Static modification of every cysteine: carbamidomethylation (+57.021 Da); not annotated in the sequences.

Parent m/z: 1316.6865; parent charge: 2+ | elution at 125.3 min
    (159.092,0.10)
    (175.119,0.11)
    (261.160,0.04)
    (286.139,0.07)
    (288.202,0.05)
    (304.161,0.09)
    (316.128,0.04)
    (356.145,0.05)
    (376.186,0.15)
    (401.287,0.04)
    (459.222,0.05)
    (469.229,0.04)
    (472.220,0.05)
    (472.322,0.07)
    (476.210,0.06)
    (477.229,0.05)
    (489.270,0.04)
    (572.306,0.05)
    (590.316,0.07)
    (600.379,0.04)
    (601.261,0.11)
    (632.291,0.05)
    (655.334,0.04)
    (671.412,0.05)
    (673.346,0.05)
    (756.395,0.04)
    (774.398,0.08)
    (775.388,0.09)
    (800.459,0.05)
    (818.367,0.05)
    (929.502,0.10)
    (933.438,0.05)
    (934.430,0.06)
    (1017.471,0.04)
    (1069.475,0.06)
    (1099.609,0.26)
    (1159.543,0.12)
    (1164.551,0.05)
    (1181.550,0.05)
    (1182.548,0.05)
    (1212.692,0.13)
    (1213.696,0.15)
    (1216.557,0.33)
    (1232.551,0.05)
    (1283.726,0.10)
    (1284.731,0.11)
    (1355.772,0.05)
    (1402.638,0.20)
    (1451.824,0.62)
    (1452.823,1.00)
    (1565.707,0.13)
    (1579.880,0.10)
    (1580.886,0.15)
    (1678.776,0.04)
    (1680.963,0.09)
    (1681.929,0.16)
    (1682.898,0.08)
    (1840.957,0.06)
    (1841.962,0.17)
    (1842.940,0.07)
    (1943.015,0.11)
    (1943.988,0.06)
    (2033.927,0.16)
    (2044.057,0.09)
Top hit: FIDLTTTCTQPAALGIEEAQALLR (0.99)
Calculated monoisotopic mass: 2631.3578 Da
Matched intensity: 55%
Bonds covered: 18 of 23
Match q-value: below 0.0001
Measured neutral mass: 2631.358 Da
Assignments: y1 at 175.119 | y2 at 288.202 | y3 at 401.287 | y4 at 472.322 | y5 at 600.379 | y6 at 671.412 | y7 at 800.459 | y8 at 929.502 | y10 at 1099.609 | y11 at 1212.692 | y12 at 1283.726 | y14 at 1451.824 | y15 at 1579.880 | y17 at 1840.957 | b2 at 261.160 | b3 at 376.186 | b4 at 489.270 | b5 at 590.316 | b10 at 1181.550 | b5-18 at 572.306 | b6-18 at 673.346 | b7-18 at 774.398 | b8-18 at 934.430 | b10 M+1 at 1182.548 | y11 M+1 at 1213.696 | y12 M+1 at 1284.731 | y14 M+1 at 1452.823 | y15 M+1 at 1580.886
Probably mixed in: ADVWEPEELYWGPEGTWLGDER (2+, m/z 1317.59): b3 at 286.139 | y2 at 304.161 | b4 at 472.220 | y4 at 476.210 | b5 at 601.261 | y8 at 933.438 | b9 at 1069.475 | y11 at 1216.557 | b10 at 1232.551 | y12 at 1402.638 | y13 at 1565.707 | y14 at 1678.776 | y17 at 2033.927

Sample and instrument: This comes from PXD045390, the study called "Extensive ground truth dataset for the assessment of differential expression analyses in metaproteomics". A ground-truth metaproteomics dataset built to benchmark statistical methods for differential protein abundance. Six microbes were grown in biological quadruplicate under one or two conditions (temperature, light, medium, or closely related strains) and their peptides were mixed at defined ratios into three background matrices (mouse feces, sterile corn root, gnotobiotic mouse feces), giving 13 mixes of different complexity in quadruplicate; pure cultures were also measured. The protease here was trypsin. The measurements used Orbitrap Exploris 480 as the mass spectrometer and HCD for fragmentation.